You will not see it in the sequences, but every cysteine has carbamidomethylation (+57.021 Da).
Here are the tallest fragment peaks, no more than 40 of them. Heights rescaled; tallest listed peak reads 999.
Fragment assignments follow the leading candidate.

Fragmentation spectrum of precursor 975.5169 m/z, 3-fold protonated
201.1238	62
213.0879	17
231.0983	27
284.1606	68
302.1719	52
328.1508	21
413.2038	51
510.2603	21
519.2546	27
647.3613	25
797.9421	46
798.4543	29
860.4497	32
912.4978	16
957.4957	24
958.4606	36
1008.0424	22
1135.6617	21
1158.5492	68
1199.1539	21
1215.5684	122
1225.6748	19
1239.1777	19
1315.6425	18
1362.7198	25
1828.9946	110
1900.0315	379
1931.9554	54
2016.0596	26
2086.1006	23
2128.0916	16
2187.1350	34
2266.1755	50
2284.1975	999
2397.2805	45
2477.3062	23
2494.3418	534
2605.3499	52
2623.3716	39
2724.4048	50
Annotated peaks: 201.1238 is b2; 213.0879 is internal-TE-H2O; 231.0983 is internal-TE; 284.1606 is b3-H2O; 302.1719 is b3; 328.1508 is internal-TEP; 413.2038 is b4-H2O; 510.2603 is b5-H2O; 797.9421 is y15++; 1008.0424 is y19++; 1135.6617 is y10; 1199.1539 is y23++; 1362.7198 is y26++; 1828.9946 is y17; 1900.0315 is y18; 2086.1006 is y20; 2187.1350 is y21; 2266.1755 is y22-H2O; 2284.1975 is y22; 2397.2805 is y23; 2477.3062 is y24-NH3; 2494.3418 is y24; 2605.3499 is y25-H2O; 2623.3716 is y25; 2724.4048 is y26
Assignment: SLTEPLPTADAPHPAGPHPESPALRPLR
P(correct): 90%
Could also be: none found
Modified residues: none | Precursor mass error: -0.5 ppm | Bond coverage: 12 of 27 | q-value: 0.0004 | Taxon: Streptomyces rimosus | Observed mass: 2923.529 Da

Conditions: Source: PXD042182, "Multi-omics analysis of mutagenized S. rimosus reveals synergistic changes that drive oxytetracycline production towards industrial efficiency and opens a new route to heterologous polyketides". Source organism: Streptomyces rimosus subsp. rimosus. Recorded for this sample: material: cells. Protein digestion was performed with trypsin. The mass spectrometer was Q Exactive HF. Note that fragments of known charge are reported as if singly charged.